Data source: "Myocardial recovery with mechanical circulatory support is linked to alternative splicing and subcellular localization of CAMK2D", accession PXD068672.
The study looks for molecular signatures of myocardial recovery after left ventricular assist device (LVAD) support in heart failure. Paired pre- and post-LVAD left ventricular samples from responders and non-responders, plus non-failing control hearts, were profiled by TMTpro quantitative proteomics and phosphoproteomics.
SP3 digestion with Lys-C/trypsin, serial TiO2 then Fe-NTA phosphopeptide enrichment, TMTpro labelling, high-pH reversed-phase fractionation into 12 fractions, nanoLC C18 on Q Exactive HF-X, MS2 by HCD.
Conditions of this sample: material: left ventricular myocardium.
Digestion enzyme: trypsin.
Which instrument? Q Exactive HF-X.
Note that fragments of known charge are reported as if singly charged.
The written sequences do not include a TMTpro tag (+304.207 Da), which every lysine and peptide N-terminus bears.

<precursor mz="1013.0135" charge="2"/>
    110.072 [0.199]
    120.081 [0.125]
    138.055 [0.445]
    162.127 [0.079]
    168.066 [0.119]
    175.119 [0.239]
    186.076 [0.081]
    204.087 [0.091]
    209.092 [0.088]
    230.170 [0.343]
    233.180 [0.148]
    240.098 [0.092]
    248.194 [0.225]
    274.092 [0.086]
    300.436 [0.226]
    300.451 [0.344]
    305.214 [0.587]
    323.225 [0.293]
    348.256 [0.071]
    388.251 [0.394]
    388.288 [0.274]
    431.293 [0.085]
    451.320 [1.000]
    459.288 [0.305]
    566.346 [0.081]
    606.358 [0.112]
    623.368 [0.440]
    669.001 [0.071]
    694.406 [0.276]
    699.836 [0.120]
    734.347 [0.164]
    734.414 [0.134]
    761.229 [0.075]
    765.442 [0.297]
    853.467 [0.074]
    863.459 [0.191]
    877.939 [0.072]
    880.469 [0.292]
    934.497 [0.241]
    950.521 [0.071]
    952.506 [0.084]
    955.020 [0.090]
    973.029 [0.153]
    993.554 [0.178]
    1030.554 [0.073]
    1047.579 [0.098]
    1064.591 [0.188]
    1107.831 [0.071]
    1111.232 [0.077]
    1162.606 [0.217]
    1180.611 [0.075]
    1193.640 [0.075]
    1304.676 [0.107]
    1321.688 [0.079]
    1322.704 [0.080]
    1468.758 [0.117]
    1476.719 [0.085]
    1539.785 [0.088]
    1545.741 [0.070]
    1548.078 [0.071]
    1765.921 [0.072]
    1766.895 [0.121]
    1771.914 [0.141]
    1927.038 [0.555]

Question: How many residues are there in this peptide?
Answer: A total of 13 residues.

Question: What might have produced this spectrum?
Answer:
#1 T(+79.97)AFQEALDAAGDK, confident

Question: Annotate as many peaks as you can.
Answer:
y1	451.320
y2	566.346
y3	623.368
y4	694.406
y5	765.442
y6	880.469
y7	993.554
y8	1064.591
y9	1193.640
y10	1321.688
y11	1468.758
y12	1539.785
b2-98	459.288
b3-98	606.358
b4-98	734.414
b5-98	863.459
b6-98	934.497
b7-98	1047.579
b8-98	1162.606
b10-98	1304.676
b12-98	1476.719
Imm-F	120.081
intact tag	305.214

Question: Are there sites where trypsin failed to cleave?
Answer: There are none.

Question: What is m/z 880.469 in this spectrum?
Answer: m/z 880.469 represents y6, namely the last 6 residues (DAAGDK), charge 1+.